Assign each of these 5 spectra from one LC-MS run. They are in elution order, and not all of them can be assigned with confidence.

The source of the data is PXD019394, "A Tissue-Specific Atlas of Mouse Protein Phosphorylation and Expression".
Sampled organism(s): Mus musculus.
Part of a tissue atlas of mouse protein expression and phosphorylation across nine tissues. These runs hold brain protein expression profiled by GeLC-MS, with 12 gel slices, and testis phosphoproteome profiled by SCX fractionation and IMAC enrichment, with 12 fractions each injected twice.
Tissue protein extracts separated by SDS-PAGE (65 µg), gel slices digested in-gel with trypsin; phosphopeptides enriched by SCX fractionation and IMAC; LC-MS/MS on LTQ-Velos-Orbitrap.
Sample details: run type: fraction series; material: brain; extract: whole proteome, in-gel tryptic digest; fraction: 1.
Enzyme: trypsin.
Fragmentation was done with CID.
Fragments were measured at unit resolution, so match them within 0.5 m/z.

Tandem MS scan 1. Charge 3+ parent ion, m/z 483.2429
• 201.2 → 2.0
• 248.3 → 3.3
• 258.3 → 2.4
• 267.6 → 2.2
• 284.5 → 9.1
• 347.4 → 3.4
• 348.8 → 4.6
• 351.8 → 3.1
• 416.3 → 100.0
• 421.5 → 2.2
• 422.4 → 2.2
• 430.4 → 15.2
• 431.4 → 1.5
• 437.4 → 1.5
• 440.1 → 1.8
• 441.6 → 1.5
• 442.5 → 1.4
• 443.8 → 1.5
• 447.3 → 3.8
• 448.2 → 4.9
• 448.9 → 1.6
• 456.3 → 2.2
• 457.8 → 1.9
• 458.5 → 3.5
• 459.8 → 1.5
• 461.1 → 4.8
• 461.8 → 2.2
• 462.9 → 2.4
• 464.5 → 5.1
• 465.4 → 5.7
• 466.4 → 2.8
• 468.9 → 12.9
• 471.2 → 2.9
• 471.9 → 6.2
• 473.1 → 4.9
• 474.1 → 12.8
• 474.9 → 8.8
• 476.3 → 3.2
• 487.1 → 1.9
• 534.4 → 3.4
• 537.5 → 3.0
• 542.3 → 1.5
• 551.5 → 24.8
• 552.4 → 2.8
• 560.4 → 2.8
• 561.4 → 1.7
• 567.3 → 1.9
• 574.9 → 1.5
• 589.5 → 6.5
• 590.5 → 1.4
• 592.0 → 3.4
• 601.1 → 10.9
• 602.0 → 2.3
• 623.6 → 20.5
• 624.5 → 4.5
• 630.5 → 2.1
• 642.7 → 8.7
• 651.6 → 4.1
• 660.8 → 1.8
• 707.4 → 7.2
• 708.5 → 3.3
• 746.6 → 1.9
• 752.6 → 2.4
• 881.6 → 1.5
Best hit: TRH(cam)DEYLEVTK, 35%; alternatively TRHD(cam)EYLEVTK, 30%; alternatively (cam)-TRHDEYLEVTK, 5%
Too few site-determining ions to place the modification firmly.
Annotation (first sequence):
• 201.2 → 2.0 (n/a)
• 248.3 → 3.3 (y2+)
• 258.3 → 2.4 (b2+)
• 267.6 → 2.2 (n/a)
• 284.5 → 9.1 (b4++)
• 347.4 → 3.4 (n/a)
• 348.8 → 4.6 (b5++)
• 351.8 → 3.1 (n/a)
• 416.3 → 100.0 (n/a)
• 421.5 → 2.2 (n/a)
• 422.4 → 2.2 (n/a)
• 430.4 → 15.2 (b6++)
• 431.4 → 1.5 (n/a)
• 437.4 → 1.5 (n/a)
• 440.1 → 1.8 (n/a)
• 441.6 → 1.5 (n/a)
• 442.5 → 1.4 (n/a)
• 443.8 → 1.5 (n/a)
• 447.3 → 3.8 (n/a)
• 448.2 → 4.9 (n/a)
• 448.9 → 1.6 (n/a)
• 456.3 → 2.2 (n/a)
• 457.8 → 1.9 (n/a)
• 458.5 → 3.5 (n/a)
• 459.8 → 1.5 (n/a)
• 461.1 → 4.8 (n/a)
• 461.8 → 2.2 (n/a)
• 462.9 → 2.4 (n/a)
• 464.5 → 5.1 (n/a)
• 465.4 → 5.7 (n/a)
• 466.4 → 2.8 (n/a)
• 468.9 → 12.9 (n/a)
• 471.2 → 2.9 (n/a)
• 471.9 → 6.2 (n/a)
• 473.1 → 4.9 (n/a)
• 474.1 → 12.8 (n/a)
• 474.9 → 8.8 (n/a)
• 476.3 → 3.2 (y4+)
• 487.1 → 1.9 (n/a)
• 534.4 → 3.4 (n/a)
• 537.5 → 3.0 (n/a)
• 542.3 → 1.5 (n/a)
• 551.5 → 24.8 (b8++)
• 552.4 → 2.8 (n/a)
• 560.4 → 2.8 (n/a)
• 561.4 → 1.7 (n/a)
• 567.3 → 1.9 (n/a)
• 574.9 → 1.5 (n/a)
• 589.5 → 6.5 (y5+)
• 590.5 → 1.4 (y5+ iso1)
• 592.0 → 3.4 (n/a)
• 601.1 → 10.9 (b9++)
• 602.0 → 2.3 (n/a)
• 623.6 → 20.5 (n/a)
• 624.5 → 4.5 (n/a)
• 630.5 → 2.1 (n/a)
• 642.7 → 8.7 (b10-H2O++ or b10-NH3++)
• 651.6 → 4.1 (b10++)
• 660.8 → 1.8 (n/a)
• 707.4 → 7.2 (n/a)
• 708.5 → 3.3 (n/a)
• 746.6 → 1.9 (n/a)
• 752.6 → 2.4 (n/a)
• 881.6 → 1.5 (n/a)

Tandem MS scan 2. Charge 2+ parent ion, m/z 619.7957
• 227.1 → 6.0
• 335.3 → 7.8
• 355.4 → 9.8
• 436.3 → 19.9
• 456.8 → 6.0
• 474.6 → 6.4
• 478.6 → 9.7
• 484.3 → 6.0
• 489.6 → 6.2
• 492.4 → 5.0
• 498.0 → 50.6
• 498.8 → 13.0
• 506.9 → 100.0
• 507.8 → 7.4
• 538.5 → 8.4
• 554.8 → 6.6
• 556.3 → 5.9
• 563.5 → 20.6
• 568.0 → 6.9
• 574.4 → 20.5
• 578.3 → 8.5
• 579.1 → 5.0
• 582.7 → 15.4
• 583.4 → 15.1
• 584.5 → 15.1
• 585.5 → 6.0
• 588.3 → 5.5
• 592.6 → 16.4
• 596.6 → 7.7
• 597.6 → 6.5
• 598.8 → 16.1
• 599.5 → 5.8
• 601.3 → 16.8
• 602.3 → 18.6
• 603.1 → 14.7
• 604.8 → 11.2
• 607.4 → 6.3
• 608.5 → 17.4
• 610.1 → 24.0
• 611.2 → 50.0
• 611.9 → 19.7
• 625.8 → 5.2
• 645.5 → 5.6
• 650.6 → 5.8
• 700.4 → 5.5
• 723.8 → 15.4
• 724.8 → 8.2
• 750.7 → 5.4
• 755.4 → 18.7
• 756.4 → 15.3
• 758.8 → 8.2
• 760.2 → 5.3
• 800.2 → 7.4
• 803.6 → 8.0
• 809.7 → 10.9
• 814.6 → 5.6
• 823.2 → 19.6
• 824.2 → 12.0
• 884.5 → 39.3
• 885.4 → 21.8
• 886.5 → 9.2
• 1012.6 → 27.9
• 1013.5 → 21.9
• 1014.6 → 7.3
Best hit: ILQED(cam)FTC(cam)R, 75%
Annotation:
• 227.1 → 6.0 (n/a)
• 335.3 → 7.8 (y2+)
• 355.4 → 9.8 (b3+)
• 436.3 → 19.9 (y3+)
• 456.8 → 6.0 (n/a)
• 474.6 → 6.4 (n/a)
• 478.6 → 9.7 (n/a)
• 484.3 → 6.0 (b4+)
• 489.6 → 6.2 (n/a)
• 492.4 → 5.0 (n/a)
• 498.0 → 50.6 (y7-H2O++)
• 498.8 → 13.0 (n/a)
• 506.9 → 100.0 (y7++)
• 507.8 → 7.4 (n/a)
• 538.5 → 8.4 (n/a)
• 554.8 → 6.6 (n/a)
• 556.3 → 5.9 (n/a)
• 563.5 → 20.6 (y8++)
• 568.0 → 6.9 (n/a)
• 574.4 → 20.5 (n/a)
• 578.3 → 8.5 (n/a)
• 579.1 → 5.0 (n/a)
• 582.7 → 15.4 (n/a)
• 583.4 → 15.1 (y4+)
• 584.5 → 15.1 (n/a)
• 585.5 → 6.0 (n/a)
• 588.3 → 5.5 (n/a)
• 592.6 → 16.4 (n/a)
• 596.6 → 7.7 (n/a)
• 597.6 → 6.5 (n/a)
• 598.8 → 16.1 (n/a)
• 599.5 → 5.8 (n/a)
• 601.3 → 16.8 (n/a)
• 602.3 → 18.6 (n/a)
• 603.1 → 14.7 (n/a)
• 604.8 → 11.2 (n/a)
• 607.4 → 6.3 (n/a)
• 608.5 → 17.4 (n/a)
• 610.1 → 24.0 (n/a)
• 611.2 → 50.0 (parent-H2O++)
• 611.9 → 19.7 (n/a)
• 625.8 → 5.2 (n/a)
• 645.5 → 5.6 (n/a)
• 650.6 → 5.8 (n/a)
• 700.4 → 5.5 (n/a)
• 723.8 → 15.4 (n/a)
• 724.8 → 8.2 (n/a)
• 750.7 → 5.4 (n/a)
• 755.4 → 18.7 (y5+)
• 756.4 → 15.3 (n/a)
• 758.8 → 8.2 (n/a)
• 760.2 → 5.3 (n/a)
• 800.2 → 7.4 (n/a)
• 803.6 → 8.0 (b6+)
• 809.7 → 10.9 (n/a)
• 814.6 → 5.6 (n/a)
• 823.2 → 19.6 (n/a)
• 824.2 → 12.0 (n/a)
• 884.5 → 39.3 (y6+)
• 885.4 → 21.8 (y6+ iso1)
• 886.5 → 9.2 (n/a)
• 1012.6 → 27.9 (y7+)
• 1013.5 → 21.9 (y7+ iso1)
• 1014.6 → 7.3 (n/a)

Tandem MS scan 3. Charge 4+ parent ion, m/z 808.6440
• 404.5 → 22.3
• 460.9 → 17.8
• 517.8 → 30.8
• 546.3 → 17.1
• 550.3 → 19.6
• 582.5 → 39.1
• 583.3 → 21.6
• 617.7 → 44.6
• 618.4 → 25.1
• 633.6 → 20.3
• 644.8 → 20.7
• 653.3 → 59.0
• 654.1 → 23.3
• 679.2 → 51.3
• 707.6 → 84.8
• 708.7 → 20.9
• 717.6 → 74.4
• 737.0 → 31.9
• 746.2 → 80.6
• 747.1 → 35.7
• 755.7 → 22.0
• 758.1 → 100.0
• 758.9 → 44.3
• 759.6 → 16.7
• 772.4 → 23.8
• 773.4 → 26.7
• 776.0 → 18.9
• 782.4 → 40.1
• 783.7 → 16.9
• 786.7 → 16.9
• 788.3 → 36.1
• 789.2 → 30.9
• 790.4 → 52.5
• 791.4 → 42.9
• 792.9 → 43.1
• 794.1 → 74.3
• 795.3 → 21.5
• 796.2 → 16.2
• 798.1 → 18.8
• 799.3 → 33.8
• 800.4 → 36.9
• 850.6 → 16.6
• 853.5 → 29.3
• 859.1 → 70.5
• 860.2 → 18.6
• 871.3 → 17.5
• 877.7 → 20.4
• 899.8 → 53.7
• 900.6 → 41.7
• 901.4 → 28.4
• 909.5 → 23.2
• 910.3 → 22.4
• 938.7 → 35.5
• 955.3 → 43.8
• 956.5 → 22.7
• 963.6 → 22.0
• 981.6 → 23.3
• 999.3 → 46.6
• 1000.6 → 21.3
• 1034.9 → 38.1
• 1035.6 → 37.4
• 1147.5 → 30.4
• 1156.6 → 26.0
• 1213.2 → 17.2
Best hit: RQQHEQLNEAAQGILTGPGDM(ox)SPSASQVHK via the M+1 peak, 45%; alternatively RQQHEQLN(deam)EAAQGILTGPGDM(ox)SPSASQVHK, 10%; alternatively RQQHEQLNEAAQ(deam)GILTGPGDM(ox)SPSASQVHK, 10%; alternatively RQQHEQLNEAAQGILTGPGDM(ox)SPSASQ(deam)VHK, 5%
Annotation (first sequence):
• 404.5 → 22.3 (b6++)
• 460.9 → 17.8 (b7++)
• 517.8 → 30.8 (b8++)
• 546.3 → 17.1 (n/a)
• 550.3 → 19.6 (b4+)
• 582.5 → 39.1 (b9++)
• 583.3 → 21.6 (n/a)
• 617.7 → 44.6 (n/a)
• 618.4 → 25.1 (n/a)
• 633.6 → 20.3 (n/a)
• 644.8 → 20.7 (n/a)
• 653.3 → 59.0 (b11++)
• 654.1 → 23.3 (n/a)
• 679.2 → 51.3 (b5+)
• 707.6 → 84.8 (n/a)
• 708.7 → 20.9 (n/a)
• 717.6 → 74.4 (b12++)
• 737.0 → 31.9 (n/a)
• 746.2 → 80.6 (b13++)
• 747.1 → 35.7 (n/a)
• 755.7 → 22.0 (n/a)
• 758.1 → 100.0 (y15++)
• 758.9 → 44.3 (n/a)
• 759.6 → 16.7 (n/a)
• 772.4 → 23.8 (n/a)
• 773.4 → 26.7 (n/a)
• 776.0 → 18.9 (n/a)
• 782.4 → 40.1 (n/a)
• 783.7 → 16.9 (n/a)
• 786.7 → 16.9 (n/a)
• 788.3 → 36.1 (n/a)
• 789.2 → 30.9 (n/a)
• 790.4 → 52.5 (n/a)
• 791.4 → 42.9 (n/a)
• 792.9 → 43.1 (n/a)
• 794.1 → 74.3 (n/a)
• 795.3 → 21.5 (n/a)
• 796.2 → 16.2 (n/a)
• 798.1 → 18.8 (n/a)
• 799.3 → 33.8 (n/a)
• 800.4 → 36.9 (n/a)
• 850.6 → 16.6 (n/a)
• 853.5 → 29.3 (y8+)
• 859.1 → 70.5 (b15++)
• 860.2 → 18.6 (n/a)
• 871.3 → 17.5 (y17++)
• 877.7 → 20.4 (n/a)
• 899.8 → 53.7 (y18++)
• 900.6 → 41.7 (n/a)
• 901.4 → 28.4 (n/a)
• 909.5 → 23.2 (b16++)
• 910.3 → 22.4 (n/a)
• 938.7 → 35.5 (n/a)
• 955.3 → 43.8 (n/a)
• 956.5 → 22.7 (n/a)
• 963.6 → 22.0 (y19++)
• 981.6 → 23.3 (n/a)
• 999.3 → 46.6 (y20++)
• 1000.6 → 21.3 (n/a)
• 1034.9 → 38.1 (y21++)
• 1035.6 → 37.4 (n/a)
• 1147.5 → 30.4 (n/a)
• 1156.6 → 26.0 (n/a)
• 1213.2 → 17.2 (n/a)

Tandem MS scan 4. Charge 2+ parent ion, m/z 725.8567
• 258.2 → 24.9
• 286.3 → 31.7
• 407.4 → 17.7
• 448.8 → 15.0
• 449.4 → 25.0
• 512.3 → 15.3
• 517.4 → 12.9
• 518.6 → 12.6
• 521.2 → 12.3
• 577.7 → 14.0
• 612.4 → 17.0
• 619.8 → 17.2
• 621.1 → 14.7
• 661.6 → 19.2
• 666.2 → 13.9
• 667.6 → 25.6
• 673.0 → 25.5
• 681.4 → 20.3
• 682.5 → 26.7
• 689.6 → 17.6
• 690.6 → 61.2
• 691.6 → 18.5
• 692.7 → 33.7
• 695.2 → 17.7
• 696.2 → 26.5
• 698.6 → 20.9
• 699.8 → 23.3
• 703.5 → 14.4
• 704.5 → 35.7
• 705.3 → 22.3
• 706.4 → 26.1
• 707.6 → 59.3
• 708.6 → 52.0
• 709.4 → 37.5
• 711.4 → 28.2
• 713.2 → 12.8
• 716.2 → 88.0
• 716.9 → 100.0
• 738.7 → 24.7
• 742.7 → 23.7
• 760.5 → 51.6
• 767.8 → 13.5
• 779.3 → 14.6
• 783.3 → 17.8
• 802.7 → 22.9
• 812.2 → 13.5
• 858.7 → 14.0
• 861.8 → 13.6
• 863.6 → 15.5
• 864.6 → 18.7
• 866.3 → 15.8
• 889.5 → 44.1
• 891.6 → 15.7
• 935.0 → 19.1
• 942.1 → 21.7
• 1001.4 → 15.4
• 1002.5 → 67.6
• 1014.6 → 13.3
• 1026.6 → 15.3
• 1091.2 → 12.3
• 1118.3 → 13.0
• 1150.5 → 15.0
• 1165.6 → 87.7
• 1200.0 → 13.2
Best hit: D(cam)LYLEDQGLAEK, 30%
Annotation:
• 258.2 → 24.9 (a2+ or y2-H2O+)
• 286.3 → 31.7 (b2+)
• 407.4 → 17.7 (n/a)
• 448.8 → 15.0 (n/a)
• 449.4 → 25.0 (b3+)
• 512.3 → 15.3 (n/a)
• 517.4 → 12.9 (y5+)
• 518.6 → 12.6 (n/a)
• 521.2 → 12.3 (n/a)
• 577.7 → 14.0 (n/a)
• 612.4 → 17.0 (n/a)
• 619.8 → 17.2 (n/a)
• 621.1 → 14.7 (n/a)
• 661.6 → 19.2 (n/a)
• 666.2 → 13.9 (n/a)
• 667.6 → 25.6 (n/a)
• 673.0 → 25.5 (n/a)
• 681.4 → 20.3 (n/a)
• 682.5 → 26.7 (n/a)
• 689.6 → 17.6 (n/a)
• 690.6 → 61.2 (n/a)
• 691.6 → 18.5 (n/a)
• 692.7 → 33.7 (n/a)
• 695.2 → 17.7 (n/a)
• 696.2 → 26.5 (n/a)
• 698.6 → 20.9 (n/a)
• 699.8 → 23.3 (n/a)
• 703.5 → 14.4 (n/a)
• 704.5 → 35.7 (n/a)
• 705.3 → 22.3 (n/a)
• 706.4 → 26.1 (n/a)
• 707.6 → 59.3 (n/a)
• 708.6 → 52.0 (n/a)
• 709.4 → 37.5 (n/a)
• 711.4 → 28.2 (n/a)
• 713.2 → 12.8 (n/a)
• 716.2 → 88.0 (n/a)
• 716.9 → 100.0 (parent-H2O++)
• 738.7 → 24.7 (n/a)
• 742.7 → 23.7 (n/a)
• 760.5 → 51.6 (y7+)
• 767.8 → 13.5 (n/a)
• 779.3 → 14.6 (n/a)
• 783.3 → 17.8 (n/a)
• 802.7 → 22.9 (n/a)
• 812.2 → 13.5 (n/a)
• 858.7 → 14.0 (n/a)
• 861.8 → 13.6 (n/a)
• 863.6 → 15.5 (n/a)
• 864.6 → 18.7 (n/a)
• 866.3 → 15.8 (n/a)
• 889.5 → 44.1 (y8+)
• 891.6 → 15.7 (n/a)
• 935.0 → 19.1 (n/a)
• 942.1 → 21.7 (n/a)
• 1001.4 → 15.4 (n/a)
• 1002.5 → 67.6 (y9+)
• 1014.6 → 13.3 (n/a)
• 1026.6 → 15.3 (n/a)
• 1091.2 → 12.3 (n/a)
• 1118.3 → 13.0 (n/a)
• 1150.5 → 15.0 (n/a)
• 1165.6 → 87.7 (y10+)
• 1200.0 → 13.2 (n/a)

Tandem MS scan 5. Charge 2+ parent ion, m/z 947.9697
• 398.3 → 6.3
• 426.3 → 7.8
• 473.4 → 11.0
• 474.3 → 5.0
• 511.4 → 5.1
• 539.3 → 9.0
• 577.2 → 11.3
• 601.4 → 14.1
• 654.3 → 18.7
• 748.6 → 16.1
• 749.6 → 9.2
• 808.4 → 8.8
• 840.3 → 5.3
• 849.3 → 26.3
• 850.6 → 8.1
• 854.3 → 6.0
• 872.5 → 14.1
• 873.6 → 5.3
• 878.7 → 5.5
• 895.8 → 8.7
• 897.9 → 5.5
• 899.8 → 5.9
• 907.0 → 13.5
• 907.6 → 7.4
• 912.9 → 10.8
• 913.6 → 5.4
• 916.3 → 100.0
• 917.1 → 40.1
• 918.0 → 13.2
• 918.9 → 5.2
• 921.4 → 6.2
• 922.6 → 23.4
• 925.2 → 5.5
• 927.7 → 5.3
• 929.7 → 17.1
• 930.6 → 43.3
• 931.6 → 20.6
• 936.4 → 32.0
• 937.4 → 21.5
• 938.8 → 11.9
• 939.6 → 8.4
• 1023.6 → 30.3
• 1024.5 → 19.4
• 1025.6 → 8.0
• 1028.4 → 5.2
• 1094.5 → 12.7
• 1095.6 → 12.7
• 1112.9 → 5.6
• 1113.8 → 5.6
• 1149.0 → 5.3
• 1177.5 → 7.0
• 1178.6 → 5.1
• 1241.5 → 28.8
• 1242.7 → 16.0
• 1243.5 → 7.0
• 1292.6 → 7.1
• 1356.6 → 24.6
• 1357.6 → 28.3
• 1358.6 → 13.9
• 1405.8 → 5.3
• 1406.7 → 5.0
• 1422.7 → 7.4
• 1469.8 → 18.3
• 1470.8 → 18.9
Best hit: PTGGIIDM(ox)ASSTFQGIQR, 99%
Elemental formula: C80H131N23O28S
Mass error: -0.3 ppm
Annotation:
• 398.3 → 6.3 (n/a)
• 426.3 → 7.8 (b5+)
• 473.4 → 11.0 (y4+)
• 474.3 → 5.0 (n/a)
• 511.4 → 5.1 (a6+)
• 539.3 → 9.0 (b6+)
• 577.2 → 11.3 (n/a)
• 601.4 → 14.1 (y5+)
• 654.3 → 18.7 (b7+)
• 748.6 → 16.1 (y6+)
• 749.6 → 9.2 (y6+ iso1)
• 808.4 → 8.8 (n/a)
• 840.3 → 5.3 (n/a)
• 849.3 → 26.3 (y7+ or y16++)
• 850.6 → 8.1 (n/a)
• 854.3 → 6.0 (b9-H2O+)
• 872.5 → 14.1 (b9+)
• 873.6 → 5.3 (b9+ iso1)
• 878.7 → 5.5 (n/a)
• 895.8 → 8.7 (n/a)
• 897.9 → 5.5 (n/a)
• 899.8 → 5.9 (n/a)
• 907.0 → 13.5 (n/a)
• 907.6 → 7.4 (n/a)
• 912.9 → 10.8 (n/a)
• 913.6 → 5.4 (n/a)
• 916.3 → 100.0 (n/a)
• 917.1 → 40.1 (n/a)
• 918.0 → 13.2 (n/a)
• 918.9 → 5.2 (n/a)
• 921.4 → 6.2 (n/a)
• 922.6 → 23.4 (n/a)
• 925.2 → 5.5 (n/a)
• 927.7 → 5.3 (n/a)
• 929.7 → 17.1 (n/a)
• 930.6 → 43.3 (n/a)
• 931.6 → 20.6 (n/a)
• 936.4 → 32.0 (y8+)
• 937.4 → 21.5 (y8+ iso1)
• 938.8 → 11.9 (parent-H2O++)
• 939.6 → 8.4 (n/a)
• 1023.6 → 30.3 (y9+)
• 1024.5 → 19.4 (y9+ iso1)
• 1025.6 → 8.0 (n/a)
• 1028.4 → 5.2 (b11-H2O+)
• 1094.5 → 12.7 (y10+)
• 1095.6 → 12.7 (n/a)
• 1112.9 → 5.6 (n/a)
• 1113.8 → 5.6 (n/a)
• 1149.0 → 5.3 (n/a)
• 1177.5 → 7.0 (n/a)
• 1178.6 → 5.1 (n/a)
• 1241.5 → 28.8 (y11+)
• 1242.7 → 16.0 (y11+ iso1)
• 1243.5 → 7.0 (n/a)
• 1292.6 → 7.1 (n/a)
• 1356.6 → 24.6 (y12+)
• 1357.6 → 28.3 (n/a)
• 1358.6 → 13.9 (n/a)
• 1405.8 → 5.3 (b14-NH3+)
• 1406.7 → 5.0 (b14-NH3+ iso1)
• 1422.7 → 7.4 (b14+)
• 1469.8 → 18.3 (y13+)
• 1470.8 → 18.9 (y13+ iso1)